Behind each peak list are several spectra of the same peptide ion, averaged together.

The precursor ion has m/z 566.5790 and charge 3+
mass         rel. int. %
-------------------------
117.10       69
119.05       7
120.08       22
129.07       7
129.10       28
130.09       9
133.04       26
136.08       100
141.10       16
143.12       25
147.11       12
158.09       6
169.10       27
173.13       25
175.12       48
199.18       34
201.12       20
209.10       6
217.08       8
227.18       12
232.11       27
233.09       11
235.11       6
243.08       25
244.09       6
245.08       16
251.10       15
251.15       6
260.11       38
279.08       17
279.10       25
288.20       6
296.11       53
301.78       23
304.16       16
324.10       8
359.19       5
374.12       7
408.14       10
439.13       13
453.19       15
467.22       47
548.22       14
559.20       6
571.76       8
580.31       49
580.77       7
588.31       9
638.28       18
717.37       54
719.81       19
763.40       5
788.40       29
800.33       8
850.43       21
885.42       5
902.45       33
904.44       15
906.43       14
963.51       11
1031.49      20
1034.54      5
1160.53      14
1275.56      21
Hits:
* VC(cam)YDEENAHLYER - very strong, 99%
Elemental formula: C72H104N20O26S; Theoretical neutral mass: 1696.7151 Da; Matched intensity: 59%; From protein: O-acetyl-ADP-ribose deacetylase (ymdB, P0A8D6); Taxon: Escherichia coli
Interpreted peaks:
mz,ion
175.12,y1 +R
304.16,y2 +E
467.22,y3 +Y
580.31,y4 +L
717.37,y5 +H
359.19,y5++
788.40,y6 +A
902.45,y7 +N
1031.49,y8 +E
1160.53,y9 +E
580.77,y9++
1275.56,y10 +D
638.28,y10++
719.81,y11++ +Y
260.11,b2 +VC(cam)
158.09,y1-NH3
885.42,y7-NH3
571.76,y9-H2O++
232.11,a2
209.10,AH internal
217.08,DE-CO internal
244.09,EN internal
245.08,DE internal
251.10,YD-CO internal
251.15,HL internal
279.10,YD internal
296.11,C(cam)Y-CO internal
324.10,C(cam)Y internal
374.12,DEE internal
408.14,YDE internal
439.13,C(cam)YD internal
133.04,immonium C(cam)
136.08,immonium Y

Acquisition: The biological source of the sample is Escherichia coli. Peptides were fragmented with HCD.